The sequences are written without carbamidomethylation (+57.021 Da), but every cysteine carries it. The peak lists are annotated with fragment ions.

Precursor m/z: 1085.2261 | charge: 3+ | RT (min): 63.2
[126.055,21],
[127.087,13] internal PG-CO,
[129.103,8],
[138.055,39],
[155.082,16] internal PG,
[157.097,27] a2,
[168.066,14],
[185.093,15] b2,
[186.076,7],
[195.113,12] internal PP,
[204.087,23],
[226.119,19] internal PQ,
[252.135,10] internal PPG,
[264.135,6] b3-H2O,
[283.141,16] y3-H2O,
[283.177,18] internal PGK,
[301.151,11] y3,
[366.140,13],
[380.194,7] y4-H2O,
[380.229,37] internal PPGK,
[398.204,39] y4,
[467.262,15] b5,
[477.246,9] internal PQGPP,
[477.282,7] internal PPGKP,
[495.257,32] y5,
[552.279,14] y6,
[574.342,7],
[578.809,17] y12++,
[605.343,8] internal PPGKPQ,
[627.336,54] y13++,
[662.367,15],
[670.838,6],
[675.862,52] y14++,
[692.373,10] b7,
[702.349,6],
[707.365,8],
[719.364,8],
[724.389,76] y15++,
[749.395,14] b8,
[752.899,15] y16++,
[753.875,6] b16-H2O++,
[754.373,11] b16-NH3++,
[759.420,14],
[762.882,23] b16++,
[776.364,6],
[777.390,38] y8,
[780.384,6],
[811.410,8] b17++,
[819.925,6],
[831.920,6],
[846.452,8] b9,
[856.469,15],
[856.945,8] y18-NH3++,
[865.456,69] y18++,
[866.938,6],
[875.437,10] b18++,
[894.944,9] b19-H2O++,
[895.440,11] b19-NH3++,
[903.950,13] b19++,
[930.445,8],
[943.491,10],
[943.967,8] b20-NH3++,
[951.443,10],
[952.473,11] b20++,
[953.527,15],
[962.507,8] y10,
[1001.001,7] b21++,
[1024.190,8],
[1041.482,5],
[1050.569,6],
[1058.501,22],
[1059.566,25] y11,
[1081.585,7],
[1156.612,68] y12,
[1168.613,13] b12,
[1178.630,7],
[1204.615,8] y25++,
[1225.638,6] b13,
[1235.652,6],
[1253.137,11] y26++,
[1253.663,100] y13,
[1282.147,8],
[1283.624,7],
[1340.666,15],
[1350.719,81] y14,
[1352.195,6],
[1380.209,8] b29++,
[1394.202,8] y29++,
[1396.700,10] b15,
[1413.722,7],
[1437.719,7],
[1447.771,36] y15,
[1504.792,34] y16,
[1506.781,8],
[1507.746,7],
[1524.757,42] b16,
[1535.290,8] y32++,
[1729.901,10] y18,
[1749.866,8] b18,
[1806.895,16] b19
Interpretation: SPPGKPQGPPPQGGNQPQGPPPPPGKPQGPPPQG
P(correct): 99%
Mods: none; Elemental formula: C145H221N43O43; Calculated mass: 3252.6428 Da; Error: +4.2 ppm; Bond coverage: 22 of 33; Order not fixed by the main ion series: S1-P2, P3-K5, P6-Q7, P10-Q12, G14-N15, G25-K26, P27-Q28, P32-G34

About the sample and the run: In terms of species, the sample is from Homo sapiens. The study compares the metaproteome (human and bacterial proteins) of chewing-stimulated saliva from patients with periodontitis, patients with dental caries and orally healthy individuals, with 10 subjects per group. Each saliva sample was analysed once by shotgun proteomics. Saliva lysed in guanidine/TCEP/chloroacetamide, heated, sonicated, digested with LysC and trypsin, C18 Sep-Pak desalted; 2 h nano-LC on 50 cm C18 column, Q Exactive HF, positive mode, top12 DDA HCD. Sample conditions: material: stimulated saliva; extract: LysC and trypsin digest; method: nano-LC C18 reversed phase, Q Exactive HF, top12 DDA HCD. The technique used to fragment the peptides was HCD.